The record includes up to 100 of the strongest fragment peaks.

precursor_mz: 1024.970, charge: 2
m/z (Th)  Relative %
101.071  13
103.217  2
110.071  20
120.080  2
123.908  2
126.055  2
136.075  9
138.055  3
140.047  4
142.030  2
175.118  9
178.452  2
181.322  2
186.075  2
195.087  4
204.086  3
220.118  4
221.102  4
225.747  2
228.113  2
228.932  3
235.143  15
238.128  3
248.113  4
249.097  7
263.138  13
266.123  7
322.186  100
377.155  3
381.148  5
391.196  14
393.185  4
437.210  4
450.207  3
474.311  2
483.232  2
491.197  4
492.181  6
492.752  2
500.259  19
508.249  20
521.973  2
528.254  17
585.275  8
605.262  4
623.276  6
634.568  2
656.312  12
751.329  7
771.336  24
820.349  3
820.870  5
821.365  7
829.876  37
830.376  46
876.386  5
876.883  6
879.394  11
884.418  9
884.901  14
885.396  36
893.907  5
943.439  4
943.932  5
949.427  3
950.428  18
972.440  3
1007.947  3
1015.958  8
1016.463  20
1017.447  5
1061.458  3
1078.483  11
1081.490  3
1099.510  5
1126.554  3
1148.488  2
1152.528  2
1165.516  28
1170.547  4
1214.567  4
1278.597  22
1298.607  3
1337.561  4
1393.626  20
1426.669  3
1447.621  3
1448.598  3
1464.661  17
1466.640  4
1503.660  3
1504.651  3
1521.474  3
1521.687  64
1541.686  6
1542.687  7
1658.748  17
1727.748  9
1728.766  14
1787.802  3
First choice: YVQHGADLSQAQQDADFR 99%
Modifications: none | Theoretical neutral mass: 2047.9348 Da | Explained intensity: 85% | Bond coverage: 17 of 17 | Protein: 50 kDa hatching enzyme-like (LOC116289245, A0A6P8H6G9) | Order not fixed by the main ion series: none
Identified fragments:
y1: 175.118
y2: 322.186
y3: 437.210
y4: 508.249
y5: 623.276
y6: 751.329
y7: 879.394
y8: 950.428
y9: 1078.483
y10: 1165.516
y11: 1278.597
y12: 1393.626
y13: 1464.661
y14: 1521.687
y15: 1658.748
y15++: 829.876
y16++: 893.907
y17++: 943.439
b2: 263.138
b3: 391.196
b4: 528.254
b5: 585.275
b6: 656.312
b7: 771.336
b8: 884.418
b10: 1099.510
b11: 1170.547
b12: 1298.607
b13: 1426.669
b14: 1541.686
b16: 1727.748
y5-H2O: 605.262
y9-NH3: 1061.458
y10-NH3: 1148.488
y14-H2O: 1503.660
y14-NH3: 1504.651
y15-H2O++: 820.870
y15-NH3++: 821.365
y16-H2O++: 884.901
y16-NH3++: 885.396
b10-H2O: 1081.490
b11-H2O: 1152.528
a2: 235.143
a4: 500.259
p-H2O++: 1015.958
p-NH3++: 1016.463
internal HG: 195.087
internal QH-CO: 238.128
internal QH: 266.123
internal HGAD: 381.148
immonium Q: 101.071
immonium H: 110.071
immonium F: 120.080
immonium Y: 136.075
y15++ M+1: 830.376
b14 M+1: 1542.687
b16 M+1: 1728.766

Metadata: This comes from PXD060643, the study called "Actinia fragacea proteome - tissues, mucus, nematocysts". Species sampled: Actinia fragacea. Conditions of this sample: extract: SDT buffer protein extract, trypsin digest. For digestion, trypsin was used. Acquired on Q Exactive HF.